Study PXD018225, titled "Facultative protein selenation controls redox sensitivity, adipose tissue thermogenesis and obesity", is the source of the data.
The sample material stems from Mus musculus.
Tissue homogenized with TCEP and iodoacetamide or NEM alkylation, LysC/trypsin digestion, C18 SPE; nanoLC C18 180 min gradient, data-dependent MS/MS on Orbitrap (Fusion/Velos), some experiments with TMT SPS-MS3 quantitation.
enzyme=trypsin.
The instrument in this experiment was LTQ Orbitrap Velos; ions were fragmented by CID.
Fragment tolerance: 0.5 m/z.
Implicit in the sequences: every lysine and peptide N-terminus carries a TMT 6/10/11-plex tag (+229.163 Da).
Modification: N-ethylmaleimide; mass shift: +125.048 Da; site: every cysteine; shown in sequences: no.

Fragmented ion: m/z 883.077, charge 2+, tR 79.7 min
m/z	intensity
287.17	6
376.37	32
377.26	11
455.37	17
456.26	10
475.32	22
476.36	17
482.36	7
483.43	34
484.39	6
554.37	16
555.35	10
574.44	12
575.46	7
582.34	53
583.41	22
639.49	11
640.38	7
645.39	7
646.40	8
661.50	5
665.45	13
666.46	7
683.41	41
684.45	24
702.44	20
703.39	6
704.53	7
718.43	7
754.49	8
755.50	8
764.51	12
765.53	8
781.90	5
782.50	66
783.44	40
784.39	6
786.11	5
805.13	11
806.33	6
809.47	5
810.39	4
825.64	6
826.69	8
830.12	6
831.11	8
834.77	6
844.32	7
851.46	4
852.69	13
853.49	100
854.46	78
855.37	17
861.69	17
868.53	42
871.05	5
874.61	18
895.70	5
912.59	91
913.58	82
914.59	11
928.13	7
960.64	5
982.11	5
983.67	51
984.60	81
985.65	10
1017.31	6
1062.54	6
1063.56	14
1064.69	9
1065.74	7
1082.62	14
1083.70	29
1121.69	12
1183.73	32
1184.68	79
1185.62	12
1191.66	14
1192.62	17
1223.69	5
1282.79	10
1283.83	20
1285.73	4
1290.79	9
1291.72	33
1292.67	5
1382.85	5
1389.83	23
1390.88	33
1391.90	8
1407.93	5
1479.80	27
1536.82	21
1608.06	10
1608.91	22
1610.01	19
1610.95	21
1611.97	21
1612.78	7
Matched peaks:
y1 +K	376.37
y2 +V	475.32
y3 +V	574.44
y4 +A	645.39
y5 +G	702.44
y7 +PL	912.59
y8 +A	983.67
y9 +V	1082.62
y10 +T	1183.73
y11 +V	1282.79
b1 +G	287.17
b3 +PV	483.43
b4 +V	582.34
b5 +T	683.41
b6 +V	782.50
b7 +A	853.49
b9 +PL	1063.56
b11 +GA	1191.66
b12 +V	1290.79
b13 +V	1389.83
b5-H2O	665.45
b6-H2O	764.51
a3	455.37
a4	554.37
a6	754.49
y1 13C	377.26
b3 13C	484.39
b4 13C	583.41
b5-H2O 13C	666.46
y5 13C	703.39
b6 13C	783.44
b9 13C	1064.69
Match: GPVVTVAPLGAVVK (prob. 99%)
Calculated monoisotopic mass: 1764.1279 Da
Backbone bonds with an ion: 11 of 13
Neutral mass: 1764.139 Da
Order not fixed by the main ion series: P2-V3, P8-L9